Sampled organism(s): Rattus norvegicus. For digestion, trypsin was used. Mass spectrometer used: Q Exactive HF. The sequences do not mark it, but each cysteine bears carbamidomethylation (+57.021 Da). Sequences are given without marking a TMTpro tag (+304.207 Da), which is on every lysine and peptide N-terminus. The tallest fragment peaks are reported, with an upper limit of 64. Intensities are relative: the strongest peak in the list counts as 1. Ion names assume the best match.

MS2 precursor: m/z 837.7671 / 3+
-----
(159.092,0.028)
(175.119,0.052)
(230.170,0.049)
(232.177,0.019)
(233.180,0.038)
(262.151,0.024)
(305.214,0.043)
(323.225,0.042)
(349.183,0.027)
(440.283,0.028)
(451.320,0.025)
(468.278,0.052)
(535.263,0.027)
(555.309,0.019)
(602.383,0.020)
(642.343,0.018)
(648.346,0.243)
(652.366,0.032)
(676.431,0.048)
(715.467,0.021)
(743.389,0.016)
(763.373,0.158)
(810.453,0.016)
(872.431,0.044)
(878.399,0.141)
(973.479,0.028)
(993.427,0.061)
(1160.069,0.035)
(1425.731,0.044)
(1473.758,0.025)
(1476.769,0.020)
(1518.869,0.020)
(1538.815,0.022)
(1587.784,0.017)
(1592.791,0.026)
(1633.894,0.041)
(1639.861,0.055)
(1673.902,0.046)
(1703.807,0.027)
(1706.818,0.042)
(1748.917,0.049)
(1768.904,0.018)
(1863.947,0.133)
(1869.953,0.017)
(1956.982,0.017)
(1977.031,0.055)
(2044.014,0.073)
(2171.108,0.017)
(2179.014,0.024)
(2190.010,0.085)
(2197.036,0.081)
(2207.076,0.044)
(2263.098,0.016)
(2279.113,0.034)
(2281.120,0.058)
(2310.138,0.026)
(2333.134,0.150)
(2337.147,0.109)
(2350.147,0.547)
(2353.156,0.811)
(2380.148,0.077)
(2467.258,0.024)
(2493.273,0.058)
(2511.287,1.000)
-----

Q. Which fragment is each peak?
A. 159.092 = immonium W; 175.119 = y1; 262.151 = y2; 305.214 = cleaved tag; 349.183 = y3; 440.283 = a1; 468.278 = b1; 535.263 = y4; 555.309 = b2; 642.343 = b3; 648.346 = y5; 743.389 = b4; 763.373 = y6; 872.431 = b5; 878.399 = y7; 973.479 = b6; 993.427 = y8; 1425.731 = y9; 1518.869 = b8; 1538.815 = y10; 1633.894 = b9; 1639.861 = y11; 1748.917 = b10; 1768.904 = y12; 1863.947 = b11; 1869.953 = y13; 1956.982 = y14; 1977.031 = b12; 2044.014 = y15; 2511.287 = parent

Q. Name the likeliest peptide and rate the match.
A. YSSTETLKDDDLWSSR
Estimated confidence: high, 99%

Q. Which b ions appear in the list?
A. b1, b2, b3, b4, b5, b6, b8, b9, b10, b11 and b12.